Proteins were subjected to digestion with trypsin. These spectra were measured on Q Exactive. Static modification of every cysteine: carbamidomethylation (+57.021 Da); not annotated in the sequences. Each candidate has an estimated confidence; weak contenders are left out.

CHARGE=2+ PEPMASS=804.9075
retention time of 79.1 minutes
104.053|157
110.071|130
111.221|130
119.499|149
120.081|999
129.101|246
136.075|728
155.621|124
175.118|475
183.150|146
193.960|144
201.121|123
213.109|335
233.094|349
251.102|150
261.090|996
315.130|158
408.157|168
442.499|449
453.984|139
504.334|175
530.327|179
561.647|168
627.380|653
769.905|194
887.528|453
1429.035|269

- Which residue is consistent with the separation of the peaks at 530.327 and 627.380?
  Difference 97.053, in line with proline (P) (residue mass 97.053).

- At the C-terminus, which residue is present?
  The residue is arginine (R).

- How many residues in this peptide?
  The peptide has 13 residues.

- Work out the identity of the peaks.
  y1 +R at 175.118, y4 +LLE at 530.327, y5 +P at 627.380, y7 +FL at 887.528, b2 +ME at 261.090, b3 +F at 408.157, a2 at 233.094, internal ANE at 315.130, Imm-M at 104.053, Imm-F at 120.081

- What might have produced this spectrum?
  MEFANEFLPLLER, probability 0.99

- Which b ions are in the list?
  b2 and b3.